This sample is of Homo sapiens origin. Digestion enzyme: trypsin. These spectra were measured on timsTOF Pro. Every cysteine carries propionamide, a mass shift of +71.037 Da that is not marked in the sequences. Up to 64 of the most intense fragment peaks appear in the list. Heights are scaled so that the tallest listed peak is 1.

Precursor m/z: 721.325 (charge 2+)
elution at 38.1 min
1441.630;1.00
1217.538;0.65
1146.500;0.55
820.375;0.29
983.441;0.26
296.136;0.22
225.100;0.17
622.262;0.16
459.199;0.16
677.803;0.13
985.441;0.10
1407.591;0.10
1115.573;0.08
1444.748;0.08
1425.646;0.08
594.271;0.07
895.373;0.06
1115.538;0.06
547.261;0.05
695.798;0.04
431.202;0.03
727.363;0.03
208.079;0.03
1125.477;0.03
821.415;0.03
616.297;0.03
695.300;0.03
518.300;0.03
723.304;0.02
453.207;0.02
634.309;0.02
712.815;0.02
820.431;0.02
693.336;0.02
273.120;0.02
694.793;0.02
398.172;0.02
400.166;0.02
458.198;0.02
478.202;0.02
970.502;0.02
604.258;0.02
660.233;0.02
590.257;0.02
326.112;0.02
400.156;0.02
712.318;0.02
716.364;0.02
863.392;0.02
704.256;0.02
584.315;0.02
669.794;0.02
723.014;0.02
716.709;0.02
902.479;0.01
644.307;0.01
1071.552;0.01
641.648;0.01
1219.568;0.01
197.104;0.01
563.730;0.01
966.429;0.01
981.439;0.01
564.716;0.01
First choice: SHAYYVCAWDR (99%)
Modifications: only the fixed ones
Molecular formula: C65H88N18O18S
Monoisotopic mass: 1440.6245 Da
Share of listed intensity explained: 76%
Bonds covered: 7 of 10
Source protein: Myeloid-associated differentiation marker (MYADM, Q96S97)
Residues: 282-292
Measured neutral mass: 1440.635 Da
Order not fixed by the main ion series: V6-C7, W9-R11
Interpreted peaks: 197.10 -> a2, 225.10 -> b2, 273.12 -> y2-NH3, 296.14 -> b3, 398.17 -> int(AYY), 431.20 -> a4, 459.20 -> b4, 547.26 -> y4, 594.27 -> a5, 604.26 -> b5-H2O, 622.26 -> b5, 677.80 -> y10 2+, 712.32 -> p-H2O 2+, 712.82 -> p-NH3 2+, 820.38 -> y6, 895.37 -> b7, 966.43 -> b8, 983.44 -> y7, 1146.50 -> y8, 1217.54 -> y9, 1441.63 -> p